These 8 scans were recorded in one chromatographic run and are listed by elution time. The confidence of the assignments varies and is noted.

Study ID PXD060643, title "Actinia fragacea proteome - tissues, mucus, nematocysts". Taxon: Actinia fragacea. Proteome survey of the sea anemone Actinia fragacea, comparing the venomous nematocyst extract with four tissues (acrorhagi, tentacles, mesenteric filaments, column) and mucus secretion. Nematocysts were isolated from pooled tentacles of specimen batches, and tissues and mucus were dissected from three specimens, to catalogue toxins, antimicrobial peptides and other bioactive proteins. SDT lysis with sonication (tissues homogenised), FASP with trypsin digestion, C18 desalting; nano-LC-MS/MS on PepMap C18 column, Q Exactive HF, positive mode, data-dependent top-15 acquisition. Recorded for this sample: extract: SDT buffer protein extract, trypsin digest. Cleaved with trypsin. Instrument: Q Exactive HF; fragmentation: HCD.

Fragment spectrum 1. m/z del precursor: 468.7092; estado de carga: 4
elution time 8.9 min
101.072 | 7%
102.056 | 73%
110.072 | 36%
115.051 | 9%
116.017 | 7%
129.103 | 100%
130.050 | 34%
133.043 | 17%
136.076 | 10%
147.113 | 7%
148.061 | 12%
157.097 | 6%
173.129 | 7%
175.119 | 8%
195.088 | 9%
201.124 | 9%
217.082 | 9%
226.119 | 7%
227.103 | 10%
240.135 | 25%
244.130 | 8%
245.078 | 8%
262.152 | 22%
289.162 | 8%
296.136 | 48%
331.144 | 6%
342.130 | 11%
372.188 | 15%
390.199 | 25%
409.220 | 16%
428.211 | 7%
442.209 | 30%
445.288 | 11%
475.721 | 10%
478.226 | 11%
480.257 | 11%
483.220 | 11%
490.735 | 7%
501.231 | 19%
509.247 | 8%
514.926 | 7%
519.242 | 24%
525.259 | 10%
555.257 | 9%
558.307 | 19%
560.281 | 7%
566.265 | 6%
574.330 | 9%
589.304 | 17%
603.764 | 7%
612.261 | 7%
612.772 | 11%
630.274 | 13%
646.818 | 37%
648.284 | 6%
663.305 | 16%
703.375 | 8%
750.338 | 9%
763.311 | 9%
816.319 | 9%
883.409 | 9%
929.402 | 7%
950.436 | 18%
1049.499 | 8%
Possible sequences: unassigned

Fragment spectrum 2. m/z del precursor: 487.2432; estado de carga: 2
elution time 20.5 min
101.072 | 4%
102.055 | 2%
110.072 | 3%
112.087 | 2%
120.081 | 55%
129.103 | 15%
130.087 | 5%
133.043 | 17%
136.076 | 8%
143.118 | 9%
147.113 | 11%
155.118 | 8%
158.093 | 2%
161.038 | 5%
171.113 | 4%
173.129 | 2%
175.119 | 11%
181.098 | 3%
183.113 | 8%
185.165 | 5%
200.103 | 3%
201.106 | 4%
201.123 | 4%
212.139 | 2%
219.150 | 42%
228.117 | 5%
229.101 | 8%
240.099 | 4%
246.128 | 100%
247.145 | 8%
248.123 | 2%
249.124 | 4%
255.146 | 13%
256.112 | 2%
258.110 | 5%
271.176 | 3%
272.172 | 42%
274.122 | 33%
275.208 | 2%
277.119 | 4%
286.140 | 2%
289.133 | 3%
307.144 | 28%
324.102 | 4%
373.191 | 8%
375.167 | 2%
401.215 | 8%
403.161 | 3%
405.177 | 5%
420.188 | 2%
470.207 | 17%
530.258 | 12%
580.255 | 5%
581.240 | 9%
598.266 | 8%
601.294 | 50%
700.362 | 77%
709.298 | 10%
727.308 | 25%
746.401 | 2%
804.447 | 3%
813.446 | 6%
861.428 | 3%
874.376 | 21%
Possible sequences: no reliable match

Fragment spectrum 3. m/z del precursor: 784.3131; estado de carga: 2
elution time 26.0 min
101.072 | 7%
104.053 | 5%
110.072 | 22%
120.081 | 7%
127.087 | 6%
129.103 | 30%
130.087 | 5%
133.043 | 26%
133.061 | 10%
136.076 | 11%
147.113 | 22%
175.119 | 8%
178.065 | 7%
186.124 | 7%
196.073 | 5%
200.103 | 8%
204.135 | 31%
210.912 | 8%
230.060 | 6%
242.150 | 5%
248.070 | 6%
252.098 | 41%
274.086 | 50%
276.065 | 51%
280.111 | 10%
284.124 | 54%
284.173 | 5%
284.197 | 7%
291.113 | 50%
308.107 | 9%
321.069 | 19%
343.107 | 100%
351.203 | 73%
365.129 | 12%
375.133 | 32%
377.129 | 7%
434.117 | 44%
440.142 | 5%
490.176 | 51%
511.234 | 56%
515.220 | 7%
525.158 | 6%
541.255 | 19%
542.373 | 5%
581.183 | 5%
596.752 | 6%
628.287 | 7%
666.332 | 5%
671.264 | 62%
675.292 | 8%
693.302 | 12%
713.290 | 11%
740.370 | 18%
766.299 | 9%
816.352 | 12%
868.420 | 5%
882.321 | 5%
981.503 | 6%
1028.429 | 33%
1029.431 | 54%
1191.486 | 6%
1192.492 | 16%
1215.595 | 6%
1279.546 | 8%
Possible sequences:
1) DC(cam)VYPDGMSPC(cam)HK selected as M+2 | 90%
Theoretical neutral mass: 1564.6109 Da
Bond coverage: 8 of 12
Protein: Neurogenic locus notch homolog protein 1-like isoform X1 (LOC116305499, A0A6P8IW82)
Fragment ions:
- 147.113: y1 +K
- 284.173: y2 +H
- 541.255: y4 +PC(cam)
- 628.287: y5 +S
- 816.352: y7 +GM
- 1028.429: y9 +PD
- 1191.486: y10 +Y
- 276.065: b2 +DC(cam)
- 375.133: b3 +V
- 129.103: y1-H2O
- 130.087: y1-NH3
- 248.070: a2
- 104.053: Imm-M
- 110.072: Imm-H
- 133.043: Imm-C(cam)
- 136.076: Imm-Y
- 1029.431: y9 13C
- 1192.492: y10 13C

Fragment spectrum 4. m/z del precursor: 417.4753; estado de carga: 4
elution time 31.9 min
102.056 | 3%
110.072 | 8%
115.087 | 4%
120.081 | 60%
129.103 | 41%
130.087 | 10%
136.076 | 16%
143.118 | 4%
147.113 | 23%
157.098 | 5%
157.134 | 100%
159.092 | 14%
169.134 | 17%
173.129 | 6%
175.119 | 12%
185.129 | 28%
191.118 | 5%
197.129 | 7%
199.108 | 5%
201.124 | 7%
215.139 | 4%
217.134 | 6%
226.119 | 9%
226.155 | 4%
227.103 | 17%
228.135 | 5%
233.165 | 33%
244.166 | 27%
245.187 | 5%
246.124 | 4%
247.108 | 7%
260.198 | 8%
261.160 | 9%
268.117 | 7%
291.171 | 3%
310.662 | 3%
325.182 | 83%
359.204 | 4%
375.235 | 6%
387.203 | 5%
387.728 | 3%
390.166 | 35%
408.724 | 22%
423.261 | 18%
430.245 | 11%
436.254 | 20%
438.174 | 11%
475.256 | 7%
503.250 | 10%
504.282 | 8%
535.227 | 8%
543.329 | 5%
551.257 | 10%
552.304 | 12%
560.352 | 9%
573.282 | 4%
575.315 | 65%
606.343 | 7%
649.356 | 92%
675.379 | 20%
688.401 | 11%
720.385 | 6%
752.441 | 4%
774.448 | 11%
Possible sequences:
1) ANHDIPFPVDGTVKR selected as M+1 | 95%
Theoretical neutral mass: 1664.8635 Da
Bond coverage: 7 of 14
Protein: Hemicentin-1-like (LOC116297261, A0A6P8I0R0)
Fragment ions:
- 175.119: y1 +R
- 560.352: y5
- 675.379: y6 +D
- 774.448: y7 +V
- 387.728: y7^2
- 436.254: y8^2 +P
- 291.171: y8^3
- 438.174: b4
- 551.257: b5 +I
- 543.329: y5-NH3
- 606.343: y11-NH3^2
- 110.072: Imm-H
- 120.081: Imm-F

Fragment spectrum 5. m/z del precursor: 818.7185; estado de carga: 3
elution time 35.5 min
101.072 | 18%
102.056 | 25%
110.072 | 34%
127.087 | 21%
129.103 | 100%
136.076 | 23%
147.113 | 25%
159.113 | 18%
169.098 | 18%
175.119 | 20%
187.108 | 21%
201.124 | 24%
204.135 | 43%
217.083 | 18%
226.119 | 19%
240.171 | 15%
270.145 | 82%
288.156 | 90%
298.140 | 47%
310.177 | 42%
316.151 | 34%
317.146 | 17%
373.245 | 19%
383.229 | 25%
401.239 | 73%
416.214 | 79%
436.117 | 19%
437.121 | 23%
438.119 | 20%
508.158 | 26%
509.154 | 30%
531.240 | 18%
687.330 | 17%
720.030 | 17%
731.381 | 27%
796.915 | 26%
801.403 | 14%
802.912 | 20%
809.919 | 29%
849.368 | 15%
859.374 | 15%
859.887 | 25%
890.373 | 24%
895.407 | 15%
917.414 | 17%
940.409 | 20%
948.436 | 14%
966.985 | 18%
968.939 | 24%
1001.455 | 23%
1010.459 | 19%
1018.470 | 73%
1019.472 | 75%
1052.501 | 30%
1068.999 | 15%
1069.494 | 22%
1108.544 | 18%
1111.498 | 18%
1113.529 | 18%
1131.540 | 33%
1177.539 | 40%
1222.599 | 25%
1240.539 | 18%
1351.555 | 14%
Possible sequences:
1) VSEVTFAHELGHGFGSQHDPDGK selected as M+3 | 50%
2) VSEVTFAHELGHGFGSQ(deam)HDPDGK selected as M+2 | 40%
The extra dalton could be deamidation or an isotope peak.
Protein: ADAM10 endopeptidase (LOC116291980, A0A6P8HQW9)
Fragment ions under the best match:
- 147.113: y1 +K
- 204.135: y2 +G
- 416.214: y4 +PD
- 531.240: y5 +D
- 940.409: y9
- 859.374: y16^2
- 187.108: b2 +VS
- 316.151: b3 +E
- 1018.470: b19^2
- 129.103: y1-H2O
- 1010.459: y19-NH3^2
- 169.098: b2-H2O
- 298.140: b3-H2O
- 159.113: a2
- 288.156: a3
- 101.072: Imm-Q
- 102.056: Imm-E
- 110.072: Imm-H

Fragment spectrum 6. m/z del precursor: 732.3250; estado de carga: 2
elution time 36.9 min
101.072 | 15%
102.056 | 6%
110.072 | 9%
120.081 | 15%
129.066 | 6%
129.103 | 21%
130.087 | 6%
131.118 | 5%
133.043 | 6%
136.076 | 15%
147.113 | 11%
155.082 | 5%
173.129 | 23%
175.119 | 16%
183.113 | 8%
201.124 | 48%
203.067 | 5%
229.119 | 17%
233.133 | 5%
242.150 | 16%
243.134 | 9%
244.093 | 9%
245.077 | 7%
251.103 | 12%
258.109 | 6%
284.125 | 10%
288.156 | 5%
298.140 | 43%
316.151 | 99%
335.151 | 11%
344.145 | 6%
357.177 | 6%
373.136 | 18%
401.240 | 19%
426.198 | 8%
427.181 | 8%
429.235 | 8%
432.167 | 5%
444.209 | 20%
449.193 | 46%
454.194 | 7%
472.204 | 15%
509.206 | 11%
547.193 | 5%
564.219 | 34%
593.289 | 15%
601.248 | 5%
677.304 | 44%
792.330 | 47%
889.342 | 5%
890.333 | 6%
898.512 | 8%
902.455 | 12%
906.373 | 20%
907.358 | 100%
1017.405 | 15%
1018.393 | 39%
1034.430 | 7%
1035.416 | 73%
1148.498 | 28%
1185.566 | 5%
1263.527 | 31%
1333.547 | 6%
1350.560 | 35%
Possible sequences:
1) ISDLQN(deam)DLDNC(cam)R | 95%
Theoretical neutral mass: 1462.6358 Da
Bond coverage: 11 of 11
Protein: Major antigen-like (LOC116302485, A0A6P8ILG1)
Fragment ions:
- 175.119: y1 +R
- 335.151: y2 +C(cam)
- 449.193: y3 +N
- 564.219: y4 +D
- 677.304: y5 +L
- 792.330: y6 +D
- 907.358: y7 +N(deam)
- 1035.416: y8 +Q
- 1148.498: y9 +L
- 1263.527: y10 +D
- 1350.560: y11 +S
- 201.124: b2 +IS
- 316.151: b3 +D
- 429.235: b4 +L
- 432.167: y3-NH3
- 547.193: y4-NH3
- 889.342: y7-H2O
- 890.333: y7-NH3
- 1017.405: y8-H2O
- 1018.393: y8-NH3
- 509.206: y8-H2O^2
- 183.113: b2-H2O
- 298.140: b3-H2O
- 173.129: a2
- 288.156: a3
- 401.240: a4
- 203.067: int. SD
- 229.119: int. DL
- 242.150: int. LQ
- 244.093: int. QN(deam)
- 344.145: int. N(deam)DL
- 357.177: int. DLQ
- 444.209: int. SDLQ
- 472.204: int. DLQN(deam)
- 101.072: Imm-Q
- 133.043: Imm-C(cam)

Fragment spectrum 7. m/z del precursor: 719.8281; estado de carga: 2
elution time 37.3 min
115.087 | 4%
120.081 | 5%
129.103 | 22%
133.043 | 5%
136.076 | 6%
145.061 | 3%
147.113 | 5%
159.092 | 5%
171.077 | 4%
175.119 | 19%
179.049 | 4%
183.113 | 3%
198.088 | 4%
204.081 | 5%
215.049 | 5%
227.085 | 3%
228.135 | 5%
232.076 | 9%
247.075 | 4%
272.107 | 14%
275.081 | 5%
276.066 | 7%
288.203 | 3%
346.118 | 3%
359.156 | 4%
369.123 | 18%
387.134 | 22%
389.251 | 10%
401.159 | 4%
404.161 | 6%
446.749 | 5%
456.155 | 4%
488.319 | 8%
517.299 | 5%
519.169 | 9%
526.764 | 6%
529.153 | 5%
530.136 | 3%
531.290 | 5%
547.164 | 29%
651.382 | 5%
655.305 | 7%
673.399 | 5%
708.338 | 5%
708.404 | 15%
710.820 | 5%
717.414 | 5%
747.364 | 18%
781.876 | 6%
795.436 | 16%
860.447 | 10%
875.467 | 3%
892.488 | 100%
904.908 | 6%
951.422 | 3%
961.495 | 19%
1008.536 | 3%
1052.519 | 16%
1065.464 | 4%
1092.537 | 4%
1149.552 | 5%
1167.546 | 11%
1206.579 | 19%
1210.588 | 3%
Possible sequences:
1) C(pyrocam)KDC(cam)PSGYVTLR | 75%
Fragment ions:
- 175.119: y1 +R
- 288.203: y2 +L
- 389.251: y3 +T
- 488.319: y4 +V
- 651.382: y5 +Y
- 708.404: y6 +G
- 795.436: y7 +S
- 892.488: y8 +P
- 446.749: y8^2
- 1052.519: y9 +C(cam)
- 526.764: y9^2
- 1167.546: y10 +D
- 272.107: b2 +C(pyrocam)K
- 387.134: b3 +D
- 547.164: b4 +C(cam)
- 875.467: y8-NH3
- 369.123: b3-H2O
- 529.153: b4-H2O
- 530.136: b4-NH3
- 519.169: a4
- 710.820: precursor-H2O^2
- 145.061: int. SG
- 276.066: int. DC(cam)
- 404.161: int. KDC(cam)
- 133.043: Imm-C(cam)
- 136.076: Imm-Y

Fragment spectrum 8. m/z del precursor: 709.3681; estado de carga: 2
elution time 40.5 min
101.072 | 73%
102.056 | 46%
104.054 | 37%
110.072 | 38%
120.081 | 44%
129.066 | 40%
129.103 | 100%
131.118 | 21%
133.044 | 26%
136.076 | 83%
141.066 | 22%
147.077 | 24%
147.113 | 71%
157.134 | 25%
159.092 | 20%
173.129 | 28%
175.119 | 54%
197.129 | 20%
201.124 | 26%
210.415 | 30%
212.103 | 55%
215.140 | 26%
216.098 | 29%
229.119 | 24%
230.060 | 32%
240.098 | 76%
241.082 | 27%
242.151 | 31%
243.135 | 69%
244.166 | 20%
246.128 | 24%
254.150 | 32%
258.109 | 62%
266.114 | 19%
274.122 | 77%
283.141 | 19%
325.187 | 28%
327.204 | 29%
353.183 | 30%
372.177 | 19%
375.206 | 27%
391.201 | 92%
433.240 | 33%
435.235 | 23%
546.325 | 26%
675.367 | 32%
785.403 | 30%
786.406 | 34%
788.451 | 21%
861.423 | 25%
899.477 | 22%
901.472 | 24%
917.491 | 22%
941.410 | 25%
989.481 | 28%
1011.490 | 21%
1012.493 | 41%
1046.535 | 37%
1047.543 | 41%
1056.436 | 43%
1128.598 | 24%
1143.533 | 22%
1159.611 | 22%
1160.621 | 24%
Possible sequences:
1) EQIEELELSQAK selected as M+1 | 99%
Theoretical neutral mass: 1415.7144 Da
Bond coverage: 8 of 11
Protein: Protein Hook homolog 3 (LOC116307080, A0A6P8J0T6)
Fragment ions:
- 147.113: y1 +K
- 433.240: y4 +SQA
- 546.325: y5 +L
- 675.367: y6 +E
- 788.451: y7 +L
- 917.491: y8 +E
- 1046.535: y9 +E
- 1159.611: y10 +I
- 258.109: b2 +EQ
- 129.103: y1-H2O
- 201.124: y2-NH3
- 899.477: y8-H2O
- 240.098: b2-H2O
- 241.082: b2-NH3
- 353.183: b3-H2O
- 102.056: a1
- 372.177: int. IEE
- 101.072: Imm-Q
- 1047.543: y9 13C
- 1160.621: y10 13C